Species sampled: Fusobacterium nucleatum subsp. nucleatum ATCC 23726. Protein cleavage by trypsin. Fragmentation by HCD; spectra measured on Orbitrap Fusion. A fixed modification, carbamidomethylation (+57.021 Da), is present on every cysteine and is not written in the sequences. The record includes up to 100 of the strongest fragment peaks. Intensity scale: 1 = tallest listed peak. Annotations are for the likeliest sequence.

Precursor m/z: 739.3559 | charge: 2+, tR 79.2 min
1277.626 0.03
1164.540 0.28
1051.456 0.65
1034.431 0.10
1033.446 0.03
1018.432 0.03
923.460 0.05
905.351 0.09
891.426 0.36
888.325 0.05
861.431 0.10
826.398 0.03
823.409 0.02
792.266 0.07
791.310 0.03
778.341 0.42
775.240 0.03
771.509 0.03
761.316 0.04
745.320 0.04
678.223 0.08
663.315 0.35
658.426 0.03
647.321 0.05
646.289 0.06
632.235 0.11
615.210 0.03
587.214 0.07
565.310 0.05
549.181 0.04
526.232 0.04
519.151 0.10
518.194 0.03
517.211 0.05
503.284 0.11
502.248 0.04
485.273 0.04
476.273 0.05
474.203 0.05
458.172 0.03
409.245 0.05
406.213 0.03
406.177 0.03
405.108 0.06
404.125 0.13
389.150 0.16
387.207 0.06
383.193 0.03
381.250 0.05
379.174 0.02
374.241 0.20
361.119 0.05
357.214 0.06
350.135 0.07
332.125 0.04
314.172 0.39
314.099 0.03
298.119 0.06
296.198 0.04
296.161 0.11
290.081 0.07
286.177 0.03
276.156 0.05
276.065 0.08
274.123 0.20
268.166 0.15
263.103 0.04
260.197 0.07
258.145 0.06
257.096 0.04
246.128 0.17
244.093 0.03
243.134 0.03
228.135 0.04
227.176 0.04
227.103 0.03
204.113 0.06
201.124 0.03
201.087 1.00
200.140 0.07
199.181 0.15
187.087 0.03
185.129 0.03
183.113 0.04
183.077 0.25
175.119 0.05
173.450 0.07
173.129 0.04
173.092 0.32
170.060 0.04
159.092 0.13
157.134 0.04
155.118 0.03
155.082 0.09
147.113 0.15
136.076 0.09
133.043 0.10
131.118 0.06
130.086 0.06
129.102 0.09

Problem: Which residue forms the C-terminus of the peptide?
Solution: K, lysine.

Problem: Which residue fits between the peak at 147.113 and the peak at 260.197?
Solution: The two peaks differ by 113.084; this matches leucine or isoleucine (L/I), residue mass 113.084.

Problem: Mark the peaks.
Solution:
147.11  y1
260.20  y2
374.24  y3
503.28  y4
663.32  y5
778.34  y6
891.43  y7
1051.46  y8
526.23  y8²⁺
1164.54  y9
1277.63  y10
201.09  b2
314.17  b3
129.10  y1-H2O
130.09  y1-NH3
357.21  y3-NH3
485.27  y4-H2O
646.29  y5-NH3
761.32  y6-NH3
1033.45  y8-H2O
1034.43  y8-NH3
183.08  b2-H2O
296.16  b3-H2O
409.25  b4-H2O
173.09  a2
286.18  a3
157.13  internal AI-CO
185.13  internal AI
199.18  internal II-CO
200.14  internal NL-CO
227.18  internal II
228.14  internal NL
244.09  internal EN
246.13  internal IC-CO
274.12  internal IC
276.07  internal DC
290.08  internal CE
387.21  internal IIC
389.15  internal CLD
404.13  internal CEN
405.11  internal DCE
517.21  internal CENL
518.19  internal LDCE
519.15  internal DCEN
549.18  internal CLDC
133.04  immonium C(cam)

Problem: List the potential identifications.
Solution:
* EAIICLDCENLK: high

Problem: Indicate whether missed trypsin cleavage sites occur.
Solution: Zero.

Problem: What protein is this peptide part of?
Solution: UDP-N-acetylmuramate--L-alanine ligase (murC, Q8RDQ2), residues 211 to 222.

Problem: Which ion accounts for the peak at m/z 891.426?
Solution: Ion y7 is the peak at m/z 891.426: the last 7 residues (LDCENLK), charge 1+.

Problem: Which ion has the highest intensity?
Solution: The peak at m/z 201.087 is the ion b2, which here means the first 2 residues (EA), charge 1+.